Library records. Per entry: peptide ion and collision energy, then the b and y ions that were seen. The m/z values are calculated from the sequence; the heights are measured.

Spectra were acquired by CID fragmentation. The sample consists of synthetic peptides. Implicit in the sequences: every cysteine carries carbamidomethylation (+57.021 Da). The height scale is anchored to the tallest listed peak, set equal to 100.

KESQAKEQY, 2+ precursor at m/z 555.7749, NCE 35
182.081 11 y1
258.145 27 b2
310.140 13 y2
345.177 9 b3
383.690 7 y6^2
401.209 9 b7^2
439.182 33 y3
465.238 89 b8^2
473.235 13 b4
491.727 11 y8^2
544.273 49 b5
567.277 33 y4
638.314 40 y5
672.367 82 b6
766.373 24 y6
801.410 44 b7
853.405 100 y7
929.469 9 b8
982.448 73 y8

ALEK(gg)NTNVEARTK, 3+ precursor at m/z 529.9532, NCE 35
185.128 4 b2
314.171 1 b3
352.208 2 y6^2
409.230 2 y7^2
459.754 2 y8^2
475.299 7 y4
492.759 23 b8^2
516.775 7 y9^2
556.309 2 b4
604.341 13 y5
637.844 25 y10^2
670.352 1 b5
702.365 100 y11^2
758.908 4 y12^2
885.442 1 b7

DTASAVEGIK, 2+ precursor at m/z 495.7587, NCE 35
147.113 8 y1
217.082 39 b2
260.197 3 y2
288.119 14 b3
317.218 21 y3
352.203 6 y7^2
375.151 24 b4
387.721 18 y8^2
438.245 28 y9^2
446.261 38 y4
545.329 64 y5
616.366 48 y6
674.299 13 b7
703.398 91 y7
731.321 7 b8
774.436 100 y8
844.405 34 b9

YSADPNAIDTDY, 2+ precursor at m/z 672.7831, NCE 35
251.103 13 b2
297.108 16 y2
322.140 2 b3
398.156 6 y3
437.167 26 b4
513.183 74 y4
534.219 12 b5
626.267 79 y5
648.262 15 b6
697.304 9 y6
719.299 84 b7
811.347 7 y7
832.384 100 b8
908.400 26 y8
947.411 16 b9
1023.427 5 y9
1048.458 7 b10
1094.464 1 y10
1163.485 32 b11
1181.496 6 y11

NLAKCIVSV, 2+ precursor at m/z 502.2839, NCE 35
205.118 50 y2
228.134 22 b2
299.171 8 b3
304.187 8 y3
350.694 2 b6^2
388.720 1 y7^2
400.228 12 b7^2
427.266 3 b4
443.744 40 b8^2
445.262 2 y8^2
577.301 4 y5
700.381 15 b6
705.396 15 y6
776.433 51 y7
799.449 100 b7
886.482 9 b8

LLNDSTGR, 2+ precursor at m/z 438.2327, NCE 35
227.175 42 b2
232.140 3 y2
325.149 5 y6^2
333.188 7 y3
341.218 8 b3
381.691 6 y7^2
420.220 21 y4
456.245 8 b4
535.247 20 y5
543.277 2 b5
649.290 100 y6
762.374 8 y7

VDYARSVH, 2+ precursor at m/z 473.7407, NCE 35
156.077 26 y1
215.103 7 b2
255.145 5 y2
285.161 2 y5^2
303.156 6 b5^2
342.177 1 y3
366.693 100 y6^2
378.166 5 b3
396.206 7 b7^2
424.206 22 y7^2
449.203 11 b4
498.278 5 y4
569.315 11 y5
605.304 2 b5
692.336 2 b6
732.379 25 y6
791.405 49 b7
847.406 6 y7

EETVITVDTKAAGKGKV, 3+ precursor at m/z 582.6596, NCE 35
259.092 1 b2
303.203 1 y3
430.272 10 y9^2
488.319 20 y5
537.319 22 y11^2
559.356 4 y6
572.293 2 b5
587.843 45 y12^2
630.393 6 y7
644.385 100 y13^2
658.341 1 b13^2
693.919 16 y14^2
744.443 15 y15^2
758.488 1 y8
814.946 12 b16^2
859.536 2 y9
974.563 2 y10

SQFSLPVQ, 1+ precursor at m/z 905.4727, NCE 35
343.198 100 y3
363.166 4 b3
456.282 8 y4
543.314 5 y5
563.282 26 b5
660.335 2 b6
690.382 9 y6
759.404 23 b7

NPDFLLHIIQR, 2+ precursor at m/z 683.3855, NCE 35
212.103 3 b2
303.178 7 y2
327.130 4 b3
333.706 2 y5^2
390.248 3 y6^2
416.262 24 y3
446.790 4 y7^2
474.198 13 b4
520.324 41 y8^2
529.346 34 y4
577.838 48 y9^2
587.282 19 b5
596.330 1 b10^2
626.364 56 y10^2
666.405 100 y5
700.366 11 b6
779.489 61 y6
837.425 18 b7
892.573 39 y7
950.509 20 b8
1039.641 41 y8
1063.594 10 b9
1154.668 8 y9
1191.652 9 b10

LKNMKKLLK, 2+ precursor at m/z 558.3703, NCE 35
242.186 34 b2
251.192 2 y4^2
260.197 31 y2
356.229 11 b3
372.233 3 b6^2
373.281 13 y3
428.775 52 b7^2
437.781 26 y7^2
485.318 89 b8^2
487.270 8 b4
501.376 23 y4
501.828 46 y8^2
615.365 21 b5
629.471 15 y5
743.460 13 b6
760.511 18 y6
856.544 87 b7
874.554 100 y7
969.628 100 b8

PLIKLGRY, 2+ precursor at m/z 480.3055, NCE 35
182.081 26 y1
211.144 87 b2
318.695 8 y5^2
324.228 39 b3
338.182 4 y2
375.237 25 y6^2
389.769 37 b7^2
395.204 58 y3
431.779 36 y7^2
452.323 68 b4
508.288 100 y4
565.407 16 b5
622.429 3 b6
636.383 100 y5
749.467 96 y6
778.530 8 b7
862.551 9 y7